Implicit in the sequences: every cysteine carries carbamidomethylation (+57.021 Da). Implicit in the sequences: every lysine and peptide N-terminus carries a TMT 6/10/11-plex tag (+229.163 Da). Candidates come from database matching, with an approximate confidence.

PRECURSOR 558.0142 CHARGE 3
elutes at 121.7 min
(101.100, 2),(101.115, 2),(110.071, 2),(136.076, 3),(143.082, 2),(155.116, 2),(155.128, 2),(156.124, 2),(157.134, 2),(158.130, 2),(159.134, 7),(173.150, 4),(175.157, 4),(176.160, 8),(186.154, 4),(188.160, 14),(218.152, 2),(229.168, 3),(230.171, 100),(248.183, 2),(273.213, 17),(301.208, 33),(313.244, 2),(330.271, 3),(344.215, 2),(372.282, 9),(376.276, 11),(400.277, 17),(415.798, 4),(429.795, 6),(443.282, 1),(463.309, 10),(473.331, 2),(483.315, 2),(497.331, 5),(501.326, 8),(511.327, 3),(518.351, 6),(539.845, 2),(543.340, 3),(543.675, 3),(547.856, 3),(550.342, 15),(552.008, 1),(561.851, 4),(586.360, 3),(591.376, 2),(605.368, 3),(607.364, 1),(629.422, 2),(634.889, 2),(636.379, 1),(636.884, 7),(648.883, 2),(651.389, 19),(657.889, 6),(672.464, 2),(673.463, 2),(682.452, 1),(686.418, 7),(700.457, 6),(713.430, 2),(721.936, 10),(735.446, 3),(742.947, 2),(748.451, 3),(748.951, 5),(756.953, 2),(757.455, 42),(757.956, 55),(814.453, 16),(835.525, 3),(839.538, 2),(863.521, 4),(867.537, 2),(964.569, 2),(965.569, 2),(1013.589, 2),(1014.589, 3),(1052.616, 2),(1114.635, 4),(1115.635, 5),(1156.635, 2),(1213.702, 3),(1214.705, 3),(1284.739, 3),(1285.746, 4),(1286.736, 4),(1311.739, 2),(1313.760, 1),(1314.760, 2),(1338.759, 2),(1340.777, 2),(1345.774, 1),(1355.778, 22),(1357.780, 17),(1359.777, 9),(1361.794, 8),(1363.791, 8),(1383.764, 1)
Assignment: AVTKYTSSK
Match confidence: 0.99
Monoisotopic mass: 1671.0176 Da; Explained intensity: 44%; Bond coverage: 8 of 8; Measured neutral mass: 1671.021 Da
Fragment annotation: immonium Y 136.076 | whole tag 230.171 | a1 273.213 | b1 301.208 | a2 372.282 | y1 376.276 | b2 400.277 | b4^2+ 429.795 | y2 463.309 | a3 473.331 | b3-H2O 483.315 | b3 501.326 | b5^2+ 511.327 | y3 550.342 | p-H2O^3+ 552.008 | b6^2+ 561.851 | y6^2+ 586.360 | b7^2+ 605.368 | y7^2+ 636.884 | b8^2+ 648.883 | y4 651.389 | y8^2+ 686.418 | y5 814.453

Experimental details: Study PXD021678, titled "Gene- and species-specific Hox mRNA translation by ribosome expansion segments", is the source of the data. The sample is from Mus musculus. Sample conditions: strain: C3H/10T1/2; material: cell lysate; extract: 4xS1m aptamer RNA pulldown, RNase A eluate. The digestion used trypsin. Mass spectrometer LTQ Orbitrap Elite, fragmentation HCD.